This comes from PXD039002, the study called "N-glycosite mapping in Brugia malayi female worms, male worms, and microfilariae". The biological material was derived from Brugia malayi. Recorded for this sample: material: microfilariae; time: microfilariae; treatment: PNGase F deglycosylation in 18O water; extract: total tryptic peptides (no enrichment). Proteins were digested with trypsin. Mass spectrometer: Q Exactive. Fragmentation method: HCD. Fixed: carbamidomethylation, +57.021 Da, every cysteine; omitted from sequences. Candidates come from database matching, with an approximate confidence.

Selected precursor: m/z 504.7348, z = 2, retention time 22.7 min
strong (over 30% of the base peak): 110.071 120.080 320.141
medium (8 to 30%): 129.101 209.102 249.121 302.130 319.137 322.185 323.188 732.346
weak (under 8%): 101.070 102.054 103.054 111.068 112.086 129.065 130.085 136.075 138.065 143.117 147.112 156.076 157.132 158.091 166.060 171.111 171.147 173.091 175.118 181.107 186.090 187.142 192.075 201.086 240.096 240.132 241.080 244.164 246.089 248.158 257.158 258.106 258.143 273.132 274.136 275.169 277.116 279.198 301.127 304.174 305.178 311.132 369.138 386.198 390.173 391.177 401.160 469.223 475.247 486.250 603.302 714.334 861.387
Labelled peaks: y1 +K at 147.112; y2 +Q at 275.169; y4 +AE at 475.247; y5 +Q at 603.302; y6 +E at 732.346; y7 +E at 861.387; b2 +FE at 277.116; y1-H2O at 129.101; y1-NH3 at 130.085; y2-H2O at 257.158; y2-NH3 at 258.143; y3-H2O at 386.198; y6-H2O at 714.334; a2 at 249.121; Q immonium at 101.070; E immonium at 102.054; F immonium at 120.080
Peptide call: FEEQAEQK
Confidence: secure, 99%
Chemical formula: C43H65N11O17 | Calculated mass: 1007.4560 Da | Explained intensity: 28% | Backbone bonds with an ion: 6 of 7 | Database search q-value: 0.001 | Stretches of unproven order: A5-E6